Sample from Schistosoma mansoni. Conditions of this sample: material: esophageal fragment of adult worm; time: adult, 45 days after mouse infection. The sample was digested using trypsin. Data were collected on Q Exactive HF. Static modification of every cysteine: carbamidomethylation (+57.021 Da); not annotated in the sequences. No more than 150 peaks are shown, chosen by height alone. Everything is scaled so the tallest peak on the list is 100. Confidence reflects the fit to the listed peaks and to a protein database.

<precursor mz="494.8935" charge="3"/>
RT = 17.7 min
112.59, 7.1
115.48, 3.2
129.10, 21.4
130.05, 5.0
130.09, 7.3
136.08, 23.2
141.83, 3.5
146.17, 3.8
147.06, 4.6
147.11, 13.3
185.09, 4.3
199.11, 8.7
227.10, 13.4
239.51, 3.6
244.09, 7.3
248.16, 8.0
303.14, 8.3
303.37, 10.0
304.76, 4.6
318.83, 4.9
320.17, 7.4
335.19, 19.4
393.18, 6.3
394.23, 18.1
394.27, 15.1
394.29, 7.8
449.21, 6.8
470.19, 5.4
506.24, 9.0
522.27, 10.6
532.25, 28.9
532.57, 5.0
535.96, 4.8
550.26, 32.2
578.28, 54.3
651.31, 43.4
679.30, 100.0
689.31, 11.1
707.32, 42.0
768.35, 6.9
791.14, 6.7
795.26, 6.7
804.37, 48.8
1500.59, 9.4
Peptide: YRETEPENESTK [almost certain, 99%]
Mods: none
Chemical formula: C61H95N17O26
Monoisotopic mass: 1481.6634 Da
Precursor error: -3.2 ppm
Explained intensity: 78%
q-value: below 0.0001
Protein's organism: Schistosoma mansoni
Stretches of unproven order: Y1-R2, N8-E9
Fragment assignments:
- b5, 679.30
- y5, 578.28
- y7, 804.37
- y11-H2O++, 651.31
- y6, 707.32
- b4, 550.26
- b4-H2O, 532.25
- immonium Y, 136.08
- y1-H2O, 129.10
- y3, 335.19
- int. EP, 227.10
- y1, 147.11
- y6-H2O, 689.31
- a4, 522.27
- int. EP-CO, 199.11
- b2-NH3, 303.14
- y2, 248.16
- b2, 320.17
- y1-NH3, 130.09
- int. EN, 244.09
- b3, 449.21
- int. EPEN, 470.19